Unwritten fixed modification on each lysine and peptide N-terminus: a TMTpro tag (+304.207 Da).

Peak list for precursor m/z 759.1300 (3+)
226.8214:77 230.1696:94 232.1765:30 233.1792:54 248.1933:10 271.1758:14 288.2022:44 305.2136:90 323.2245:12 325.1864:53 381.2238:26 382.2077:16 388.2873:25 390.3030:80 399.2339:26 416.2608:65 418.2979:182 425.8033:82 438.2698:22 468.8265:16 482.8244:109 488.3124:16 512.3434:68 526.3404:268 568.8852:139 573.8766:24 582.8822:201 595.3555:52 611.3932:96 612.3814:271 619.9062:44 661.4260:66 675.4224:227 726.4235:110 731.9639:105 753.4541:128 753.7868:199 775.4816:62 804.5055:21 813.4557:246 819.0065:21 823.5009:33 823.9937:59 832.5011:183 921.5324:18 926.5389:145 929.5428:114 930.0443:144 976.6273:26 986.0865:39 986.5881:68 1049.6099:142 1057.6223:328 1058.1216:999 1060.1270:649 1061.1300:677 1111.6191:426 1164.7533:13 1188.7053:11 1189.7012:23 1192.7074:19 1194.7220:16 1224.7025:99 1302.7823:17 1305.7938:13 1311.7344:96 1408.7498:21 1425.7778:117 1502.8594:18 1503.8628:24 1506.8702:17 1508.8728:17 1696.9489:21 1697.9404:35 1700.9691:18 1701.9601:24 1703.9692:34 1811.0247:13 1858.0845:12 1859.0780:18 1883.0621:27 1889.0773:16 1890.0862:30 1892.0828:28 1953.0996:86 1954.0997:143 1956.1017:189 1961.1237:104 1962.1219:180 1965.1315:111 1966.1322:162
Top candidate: IKNSIGQLSNPVQIR
Confidence: 99%
Next best: none found
Modifications: only the fixed ones
Precursor error: +0.6 ppm
Intensity explained: 47%
Bond coverage: 12 of 14
Source protein: Large ribosomal subunit protein uL29 (rpmC, Q6MJ22)
Organism: Bdellovibrio bacteriovorus
Measured neutral mass: 2274.368 Da
Stretches of unproven order: P11-V12, I14-R15
Annotation: 1111.6191 y10; 612.3814 y5; 526.3404 b4^2; 813.4557 y7; 675.4224 b7^2; 582.8822 b5^2; 753.7868 p-NH3^3 iso1; 832.5011 b10^2; 418.2979 b1; 926.5389 y8; 930.0443 y14^2 iso1; 753.4541 p-NH3^3; 1425.7778 y13; 929.5428 y14^2; 726.4235 y6; 482.8244 b3^2; 731.9639 b8^2; 1224.7025 y11; 1311.7344 y12; 611.3932 b6^2; 305.2136 tag ion; 425.8033 b2^2; 390.3030 a1; 986.5881 b13-NH3^2 iso1; 416.2608 y3; 775.4816 b9^2; 823.9937 b10-NH3^2; 325.1864 internal PVQ; 595.3555 y5-NH3; 288.2022 y2; 986.0865 b13-NH3^2; 823.5009 b10-H2O^2; 399.2339 y3-NH3; 573.8766 b5-H2O^2; 438.2698 internal PVQI; 1408.7498 y13-NH3; 1859.0780 y14 iso1; 271.1758 y2-NH3; 1164.7533 b5; 1858.0845 y14

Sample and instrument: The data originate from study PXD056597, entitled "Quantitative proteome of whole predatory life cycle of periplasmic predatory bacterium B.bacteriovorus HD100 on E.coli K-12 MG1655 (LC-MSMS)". The material is from Bdellovibrio bacteriovorus HD100. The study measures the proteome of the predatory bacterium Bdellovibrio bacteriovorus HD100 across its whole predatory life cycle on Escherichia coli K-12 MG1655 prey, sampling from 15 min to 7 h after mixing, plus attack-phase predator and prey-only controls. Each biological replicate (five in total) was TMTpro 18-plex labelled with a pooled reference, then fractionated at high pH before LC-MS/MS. Recorded for this sample: strain: HD100 and K-12 MG1655; material: cell pellet; genotype: wild type; medium: Ca/HEPES buffer. Proteins were digested with trypsin. Instrument for these spectra: Orbitrap Fusion Lumos.